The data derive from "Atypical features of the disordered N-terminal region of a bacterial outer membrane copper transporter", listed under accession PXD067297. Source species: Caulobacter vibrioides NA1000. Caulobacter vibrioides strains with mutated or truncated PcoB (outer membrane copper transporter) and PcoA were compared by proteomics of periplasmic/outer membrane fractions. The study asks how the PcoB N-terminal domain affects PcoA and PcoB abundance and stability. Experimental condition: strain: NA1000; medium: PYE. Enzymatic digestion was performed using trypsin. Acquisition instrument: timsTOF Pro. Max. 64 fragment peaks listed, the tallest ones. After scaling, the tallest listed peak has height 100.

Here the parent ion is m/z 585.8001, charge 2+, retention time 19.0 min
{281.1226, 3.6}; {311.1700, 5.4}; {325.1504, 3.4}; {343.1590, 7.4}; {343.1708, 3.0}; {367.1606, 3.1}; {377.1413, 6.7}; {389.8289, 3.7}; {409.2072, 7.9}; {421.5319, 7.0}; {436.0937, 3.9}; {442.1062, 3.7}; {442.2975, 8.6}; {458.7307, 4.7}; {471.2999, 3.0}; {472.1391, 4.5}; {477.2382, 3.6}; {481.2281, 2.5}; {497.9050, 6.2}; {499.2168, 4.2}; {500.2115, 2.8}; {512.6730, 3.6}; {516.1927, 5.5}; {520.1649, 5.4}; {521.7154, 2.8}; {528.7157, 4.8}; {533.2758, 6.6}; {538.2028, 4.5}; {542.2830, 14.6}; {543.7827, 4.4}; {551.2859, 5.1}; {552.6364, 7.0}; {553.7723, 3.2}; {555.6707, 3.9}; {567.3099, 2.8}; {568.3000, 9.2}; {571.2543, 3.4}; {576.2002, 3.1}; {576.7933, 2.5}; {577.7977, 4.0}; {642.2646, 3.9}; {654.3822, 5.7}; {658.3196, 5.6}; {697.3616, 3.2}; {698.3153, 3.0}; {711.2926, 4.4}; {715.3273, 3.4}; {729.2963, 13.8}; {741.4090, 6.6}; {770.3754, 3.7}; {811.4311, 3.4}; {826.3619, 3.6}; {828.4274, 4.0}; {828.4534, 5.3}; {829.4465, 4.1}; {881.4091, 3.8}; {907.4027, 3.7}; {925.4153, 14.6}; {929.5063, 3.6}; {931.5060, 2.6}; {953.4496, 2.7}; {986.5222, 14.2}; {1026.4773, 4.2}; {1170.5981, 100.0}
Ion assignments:
442.30	y4
654.38	y6
741.41	y7
828.45	y8
929.51	y9
986.52	y10
542.28	y11(2+)
343.16	b4
729.30	b8
826.36	b9
925.42	b10
811.43	y8-NH3
533.28	y11-H2O(2+)
325.15	b4-H2O
499.22	b6-H2O
711.29	b8-H2O
907.40	b10-H2O
576.79	precursor-H2O(2+)
1170.60	precursor
409.21	internal-PDPV
Ranking:
* SPGTSSPDPVVK (prob. 99%)
Modifications: none; Formula: C50H83N13O19; Error: -6.1 ppm; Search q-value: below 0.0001; Protein: TolA protein (tolA, A0A0H3CD06); Location: 219-230; Precursor neutral mass: 1169.586 Da; Specificity: one end was not made by the enzyme; Order not fixed by the main ion series: P7-D8, V11-K12